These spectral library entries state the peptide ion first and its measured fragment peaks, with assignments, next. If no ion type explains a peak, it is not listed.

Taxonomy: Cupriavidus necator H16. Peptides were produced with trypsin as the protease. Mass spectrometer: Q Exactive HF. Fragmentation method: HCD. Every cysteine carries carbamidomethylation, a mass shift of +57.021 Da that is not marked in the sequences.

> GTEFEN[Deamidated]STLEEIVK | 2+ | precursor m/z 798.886
(120.081 55.5) (imm F)
(129.102 26.6) (y1-H2O)
(141.066 45.1) (b2-H2O)
(147.113 45.5) (y1)
(159.076 30.4) (b2)
(197.129 26.7) (int. TL-H2O)
(215.139 23.1) (int. TL)
(246.181 26.4) (y2)
(249.123 31.8) (int. EF-CO)
(270.108 77.3) (b3-H2O)
(277.119 28.4) (int. EF)
(288.119 43.3) (b3)
(617.350 20.4) (y5)
(831.483 35.8) (y7)
(918.514 25.6) (y8)
(1033.542 100.0) (y9)
(1162.584 62.4) (y10)
(1309.651 32.3) (y11)
Posterior probability: 99%

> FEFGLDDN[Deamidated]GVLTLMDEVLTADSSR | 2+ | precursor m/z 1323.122
(249.123 8.6) (a2)
(277.118 25.2) (b2)
(349.183 40.0) (y3)
(433.208 16.5) (int. FGLD)
(464.210 23.9) (y4)
(481.208 9.4) (b4)
(535.247 34.0) (y5)
(636.295 50.2) (y6)
(709.319 7.3) (b6)
(749.378 46.2) (y7)
(848.446 19.8) (y8)
(977.490 27.2) (y9)
(1077.452 7.8) (b10-H2O)
(1092.516 36.4) (y10)
(1223.556 57.6) (y11)
(1336.641 49.4) (y12)
(1437.689 75.4) (y13)
(1550.774 85.8) (y14)
(1551.776 100.0) (y14 isotope)
(1649.843 10.3) (y15)
(1650.848 11.7) (y15 isotope)
(1706.863 26.5) (y16)
(1821.898 11.2) (y17)
(1936.917 13.7) (y18)
(2051.947 17.9) (y19)
(2052.948 29.1) (y19 isotope)
Posterior probability: 99%